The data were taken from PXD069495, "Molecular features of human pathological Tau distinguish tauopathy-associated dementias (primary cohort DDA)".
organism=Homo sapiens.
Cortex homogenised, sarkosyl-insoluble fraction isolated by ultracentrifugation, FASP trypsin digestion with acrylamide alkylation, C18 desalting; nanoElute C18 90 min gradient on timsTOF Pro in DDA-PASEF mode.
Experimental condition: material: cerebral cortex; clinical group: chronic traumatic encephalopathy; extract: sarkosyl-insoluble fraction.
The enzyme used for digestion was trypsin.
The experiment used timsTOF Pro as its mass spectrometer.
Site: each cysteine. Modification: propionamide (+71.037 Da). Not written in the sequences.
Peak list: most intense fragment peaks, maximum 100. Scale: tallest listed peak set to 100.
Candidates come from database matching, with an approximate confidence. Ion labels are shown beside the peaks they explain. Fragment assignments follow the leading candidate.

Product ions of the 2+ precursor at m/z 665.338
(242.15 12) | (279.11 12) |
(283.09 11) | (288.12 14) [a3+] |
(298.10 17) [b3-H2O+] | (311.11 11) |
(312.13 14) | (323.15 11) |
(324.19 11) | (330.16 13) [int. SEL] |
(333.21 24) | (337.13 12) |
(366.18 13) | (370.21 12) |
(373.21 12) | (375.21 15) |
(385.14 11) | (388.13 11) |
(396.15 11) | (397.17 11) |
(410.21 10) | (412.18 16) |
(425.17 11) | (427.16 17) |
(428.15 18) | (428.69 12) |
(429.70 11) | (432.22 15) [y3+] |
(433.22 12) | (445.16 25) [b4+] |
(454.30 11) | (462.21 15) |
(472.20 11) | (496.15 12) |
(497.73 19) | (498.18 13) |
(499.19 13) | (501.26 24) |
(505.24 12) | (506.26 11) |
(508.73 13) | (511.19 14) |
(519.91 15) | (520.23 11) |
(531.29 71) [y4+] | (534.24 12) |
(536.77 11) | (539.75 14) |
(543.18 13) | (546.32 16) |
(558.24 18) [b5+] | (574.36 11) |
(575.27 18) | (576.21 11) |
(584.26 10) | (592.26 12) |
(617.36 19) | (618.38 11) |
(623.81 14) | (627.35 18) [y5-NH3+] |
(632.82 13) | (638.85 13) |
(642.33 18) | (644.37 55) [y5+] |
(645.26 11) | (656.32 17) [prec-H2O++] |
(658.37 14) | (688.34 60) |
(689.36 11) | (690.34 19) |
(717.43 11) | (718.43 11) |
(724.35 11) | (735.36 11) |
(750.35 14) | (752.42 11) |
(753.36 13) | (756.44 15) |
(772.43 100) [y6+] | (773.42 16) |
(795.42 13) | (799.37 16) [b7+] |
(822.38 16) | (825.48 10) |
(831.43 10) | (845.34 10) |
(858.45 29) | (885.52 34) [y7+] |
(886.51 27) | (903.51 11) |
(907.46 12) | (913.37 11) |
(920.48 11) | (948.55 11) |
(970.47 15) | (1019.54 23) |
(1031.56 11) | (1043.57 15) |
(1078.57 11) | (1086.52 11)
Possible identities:
  [Acetyl]-ADSELQLVEQR | very high, 99%
Elemental formula: C55H92N16O22
Calculated mass: 1328.6572 Da
Share of listed intensity explained: 25%
Backbone bonds with an ion: 5 of 10
From protein: Adenine phosphoribosyltransferase (APRT, P07741)
Protein's organism: Homo sapiens
Measured neutral mass: 1328.661 Da
Residues whose order the peaks leave open: A1-E4, E9-R11